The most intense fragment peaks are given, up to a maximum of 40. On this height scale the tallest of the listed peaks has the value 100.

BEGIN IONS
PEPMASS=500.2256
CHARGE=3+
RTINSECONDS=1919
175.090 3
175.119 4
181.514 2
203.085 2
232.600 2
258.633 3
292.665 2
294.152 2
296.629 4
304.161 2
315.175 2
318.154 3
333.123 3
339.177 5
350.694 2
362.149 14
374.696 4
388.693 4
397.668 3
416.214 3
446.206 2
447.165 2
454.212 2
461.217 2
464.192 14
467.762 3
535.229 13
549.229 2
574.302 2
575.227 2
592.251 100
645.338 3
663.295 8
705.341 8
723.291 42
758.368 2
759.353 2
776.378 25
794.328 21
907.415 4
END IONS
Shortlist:
1) MKNSMLAMGAC[Carbamidomethyl]ER - 99%
Mods: carbamidomethylation on C11 | Theoretical neutral mass: 1497.6560 Da | Precursor error: -0.7 ppm | Matched intensity: 56% | Bonds covered: 9 of 12 | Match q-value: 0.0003 | Protein match: Uncharacterized protein (CHLRE_03g180151v5, A8IDF2) | Protein positions: 77-89 | Species: Chlamydomonas reinhardtii | Precursor neutral mass: 1497.655 Da | Residues the ladder does not order: M1-S4
Interpreted peaks: 175.090 (int(AM-CO)), 175.119 (y(1)), 203.085 (int(AM)), 232.600 (y(3)++), 296.629 (b(5)++), 304.161 (y(2)), 333.123 (int(NSM)), 362.149 (y(6)++), 388.693 (b(7)++), 397.668 (y(7)++), 446.206 (int(NSML)), 447.165 (y(3)-NH3), 454.212 (b(8)++), 461.217 (b(4)), 464.192 (y(3)), 535.229 (y(4)), 575.227 (b(5)-NH3), 705.341 (b(6)), 723.291 (y(6)), 758.368 (b(7)-H2O), 759.353 (b(7)-NH3), 776.378 (b(7)), 794.328 (y(7)), 907.415 (b(8))

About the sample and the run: organism=Chlamydomonas reinhardtii. The sample: strain: CC-4422 (dhc1b-3, mt+); genotype: dhc1b-3 temperature-sensitive dynein-2 heavy chain mutant; material: cilia; treatment: 34 °C for 10 hours, in situ DSSO cross-linking; medium: Tris-acetate-phosphate (TAP); extract: DSSO cross-linked peptides, size exclusion chromatography fraction; fraction: SEC B12. Protease: trypsin. The instrument was Orbitrap Eclipse.